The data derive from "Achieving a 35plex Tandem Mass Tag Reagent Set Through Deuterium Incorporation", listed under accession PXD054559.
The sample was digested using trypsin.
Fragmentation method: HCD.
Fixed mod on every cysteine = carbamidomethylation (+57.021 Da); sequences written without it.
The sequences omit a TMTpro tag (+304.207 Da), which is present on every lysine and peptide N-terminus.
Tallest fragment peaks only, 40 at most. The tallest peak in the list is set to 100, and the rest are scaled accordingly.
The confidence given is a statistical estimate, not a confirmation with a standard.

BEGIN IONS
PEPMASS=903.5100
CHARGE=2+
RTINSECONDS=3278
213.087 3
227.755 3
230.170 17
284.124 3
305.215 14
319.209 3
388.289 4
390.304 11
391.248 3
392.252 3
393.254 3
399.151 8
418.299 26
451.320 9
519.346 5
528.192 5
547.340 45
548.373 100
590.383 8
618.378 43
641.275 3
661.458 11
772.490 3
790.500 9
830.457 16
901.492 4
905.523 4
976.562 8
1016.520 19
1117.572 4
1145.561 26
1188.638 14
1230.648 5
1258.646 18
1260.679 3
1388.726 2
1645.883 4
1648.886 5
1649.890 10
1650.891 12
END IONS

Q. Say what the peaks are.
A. 451.320 is y1 +K, 548.373 is y2 +P, 661.458 is y3 +L, 790.500 is y4 +E, 905.523 is y5 +D, 976.562 is y6 +A, 1188.638 is y8 +PD, 1388.726 is y10 +EA, 418.299 is b1 +L, 547.340 is b2 +E, 618.378 is b3 +A, 830.457 is b5 +PD, 901.492 is b6 +A, 1016.520 is b7 +D, 1145.561 is b8 +E, 1258.646 is b9 +L, 772.490 is y4-18, 390.304 is a1, 519.346 is a2, 590.383 is a3, 1117.572 is a8, 1230.648 is a9, 213.087 is int(PD), 284.124 is int(APD), 399.151 is int(PDAD), 528.192 is int(PDADE), 641.275 is int(PDADEL), 305.215 is cleaved tag

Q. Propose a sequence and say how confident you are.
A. LEAPDADELPK
ID confidence: 0.99